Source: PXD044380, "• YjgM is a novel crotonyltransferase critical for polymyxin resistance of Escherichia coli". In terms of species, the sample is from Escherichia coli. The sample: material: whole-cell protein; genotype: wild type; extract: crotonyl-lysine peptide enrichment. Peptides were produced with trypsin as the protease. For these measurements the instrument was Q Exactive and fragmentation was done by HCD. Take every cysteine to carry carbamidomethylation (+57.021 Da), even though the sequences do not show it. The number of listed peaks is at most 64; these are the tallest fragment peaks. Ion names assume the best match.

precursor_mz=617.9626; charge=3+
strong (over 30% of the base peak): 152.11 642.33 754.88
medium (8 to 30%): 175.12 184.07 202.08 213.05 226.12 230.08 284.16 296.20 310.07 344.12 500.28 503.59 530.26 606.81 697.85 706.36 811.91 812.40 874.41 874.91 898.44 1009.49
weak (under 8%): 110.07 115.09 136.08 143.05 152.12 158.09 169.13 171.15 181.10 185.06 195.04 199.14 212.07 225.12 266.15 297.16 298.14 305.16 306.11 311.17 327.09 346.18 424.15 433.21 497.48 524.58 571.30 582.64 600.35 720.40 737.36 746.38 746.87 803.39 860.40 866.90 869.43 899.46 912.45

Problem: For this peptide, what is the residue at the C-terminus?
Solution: Arginine, symbol R.

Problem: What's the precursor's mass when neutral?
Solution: Taking the proton mass 1.00728 off the m/z and then multiplying by 3 gives 1850.866 Da.

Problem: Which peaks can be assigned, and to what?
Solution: 175.12 [y_1] | 500.28 [y_3] | 898.44 [y_6] | 571.30 [y_8++] | 606.81 [y_9++] | 642.33 [y_10++] | 706.36 [y_11++] | 754.88 [y_12++] | 503.59 [y_12+++] | 811.91 [y_13++] | 869.43 [y_14++] | 230.08 [b_2] | 344.12 [b_3] | 158.09 [y_1-NH3] | 697.85 [y_11-NH3++] | 746.38 [y_12-NH3++] | 803.39 [y_13-NH3++] | 212.07 [b_2-H2O] | 213.05 [b_2-NH3] | 327.09 [b_3-NH3] | 424.15 [b_4-NH3] | 202.08 [a_2] | 226.12 [int(PQ)] | 297.16 [int(PQA)] | 812.40 [y_13++ iso1]

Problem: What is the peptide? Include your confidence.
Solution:
1) NDNPQAASRPWDK[+68.0262]ER, probability 0.99